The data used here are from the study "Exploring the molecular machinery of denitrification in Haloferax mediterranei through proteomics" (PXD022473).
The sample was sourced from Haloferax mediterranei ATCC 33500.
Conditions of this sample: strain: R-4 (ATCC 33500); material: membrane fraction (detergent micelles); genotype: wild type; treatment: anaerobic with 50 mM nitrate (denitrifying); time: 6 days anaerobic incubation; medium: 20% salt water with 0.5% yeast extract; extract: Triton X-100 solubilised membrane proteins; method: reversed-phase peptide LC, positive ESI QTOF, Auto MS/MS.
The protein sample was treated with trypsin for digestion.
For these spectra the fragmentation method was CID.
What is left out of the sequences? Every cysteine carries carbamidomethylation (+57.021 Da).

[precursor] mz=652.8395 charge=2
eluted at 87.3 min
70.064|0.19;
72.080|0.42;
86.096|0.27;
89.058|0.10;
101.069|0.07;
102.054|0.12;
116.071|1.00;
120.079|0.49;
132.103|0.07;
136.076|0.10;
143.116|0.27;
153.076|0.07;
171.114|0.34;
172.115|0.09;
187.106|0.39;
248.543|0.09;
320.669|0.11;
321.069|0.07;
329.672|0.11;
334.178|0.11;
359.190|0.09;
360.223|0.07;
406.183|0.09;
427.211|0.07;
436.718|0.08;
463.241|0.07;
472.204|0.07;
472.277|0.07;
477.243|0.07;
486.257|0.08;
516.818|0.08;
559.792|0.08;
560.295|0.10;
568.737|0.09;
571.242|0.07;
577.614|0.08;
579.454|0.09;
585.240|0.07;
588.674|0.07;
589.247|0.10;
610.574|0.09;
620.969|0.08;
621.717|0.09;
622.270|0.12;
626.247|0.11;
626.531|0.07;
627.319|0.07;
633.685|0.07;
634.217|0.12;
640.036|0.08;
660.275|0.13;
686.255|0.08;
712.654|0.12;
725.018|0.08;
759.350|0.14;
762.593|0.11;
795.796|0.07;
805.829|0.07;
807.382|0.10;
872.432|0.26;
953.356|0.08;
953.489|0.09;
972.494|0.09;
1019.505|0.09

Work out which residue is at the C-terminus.
The residue is proline (P).

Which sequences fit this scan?
AVDDSTAVLVFAP
Assignment confidence: firm
Other candidates: none in contention

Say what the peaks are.
70.064 → imm. P
72.080 → imm. V
86.096 → imm. L/I
116.071 → y1
120.079 → imm. F
143.116 → a2
171.114 → b2
172.115 → b2 iso1
187.106 → y2
334.178 → y3
359.190 → internal STAV
571.242 → b6-H2O
589.247 → b6
660.275 → b7
759.350 → b8
872.432 → b9
953.489 → b10-H2O

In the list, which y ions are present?
y1, y2 and y3.